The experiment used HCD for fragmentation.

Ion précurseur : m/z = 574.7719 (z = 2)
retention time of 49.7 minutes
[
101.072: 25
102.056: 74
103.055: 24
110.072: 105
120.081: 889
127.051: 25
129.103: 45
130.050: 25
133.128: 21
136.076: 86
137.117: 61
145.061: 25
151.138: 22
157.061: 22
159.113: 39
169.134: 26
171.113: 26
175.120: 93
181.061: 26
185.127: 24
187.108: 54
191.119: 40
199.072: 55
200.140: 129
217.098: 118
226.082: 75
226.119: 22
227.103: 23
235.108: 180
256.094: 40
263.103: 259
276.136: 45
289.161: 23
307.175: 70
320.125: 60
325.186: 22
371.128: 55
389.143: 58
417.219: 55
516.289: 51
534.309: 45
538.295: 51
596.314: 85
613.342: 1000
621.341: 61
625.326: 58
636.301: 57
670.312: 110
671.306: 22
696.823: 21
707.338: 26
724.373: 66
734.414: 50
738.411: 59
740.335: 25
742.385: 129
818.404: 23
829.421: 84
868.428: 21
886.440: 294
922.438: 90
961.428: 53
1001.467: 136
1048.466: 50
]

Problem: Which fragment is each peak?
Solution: y1 +R (175.120), y2 +N (289.161), y3 +Q (417.219), y4 +V (516.289), y5 +P (613.342), y5 2+ (307.175), y6 +E (742.385), y7 +S (829.421), y8 +G (886.440), y9 +D (1001.467), b2 +FD (263.103), b3 +G (320.125), y5-NH3 (596.314), y6-H2O (724.373), y8-H2O (868.428), b4-H2O (389.143), a2 (235.108), GS-H2O internal (127.051), GS internal (145.061), EP internal (227.103), PVQ internal (325.186), Imm-Q (101.072), Imm-E (102.056), Imm-F (120.081)

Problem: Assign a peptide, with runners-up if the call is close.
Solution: FDGSEPVQNR, 0.99